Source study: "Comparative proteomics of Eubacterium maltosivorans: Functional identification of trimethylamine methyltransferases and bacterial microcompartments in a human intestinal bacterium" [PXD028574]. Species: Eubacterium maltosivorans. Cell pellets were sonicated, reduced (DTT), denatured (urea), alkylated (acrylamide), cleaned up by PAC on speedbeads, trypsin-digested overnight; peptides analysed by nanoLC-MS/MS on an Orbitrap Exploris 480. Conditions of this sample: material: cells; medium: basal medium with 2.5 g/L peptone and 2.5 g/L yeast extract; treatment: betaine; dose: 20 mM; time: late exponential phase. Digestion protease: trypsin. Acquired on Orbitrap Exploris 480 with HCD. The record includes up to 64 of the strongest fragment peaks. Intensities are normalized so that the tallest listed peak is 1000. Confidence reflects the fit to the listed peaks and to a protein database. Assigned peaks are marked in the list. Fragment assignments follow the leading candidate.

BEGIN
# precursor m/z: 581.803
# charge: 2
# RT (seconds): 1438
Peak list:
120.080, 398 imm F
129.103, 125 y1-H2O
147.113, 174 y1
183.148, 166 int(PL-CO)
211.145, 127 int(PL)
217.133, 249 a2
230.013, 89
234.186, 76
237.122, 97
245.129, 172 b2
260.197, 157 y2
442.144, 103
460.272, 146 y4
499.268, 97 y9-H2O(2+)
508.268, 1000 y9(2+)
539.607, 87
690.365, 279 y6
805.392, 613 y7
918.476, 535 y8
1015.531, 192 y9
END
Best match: FPLDTEAELK
Match probability: 99%
Modifications: none; Formula: C53H83N11O18; Calculated monoisotopic mass: 1161.5918 Da; Cleavages seen: 7 of 9; From protein: Formate--tetrahydrofolate ligase (fhs, A0A4P9C900); Location: 384-393; Organism: Eubacterium maltosivorans; Stretches of unproven order: T5-E6, A7-E8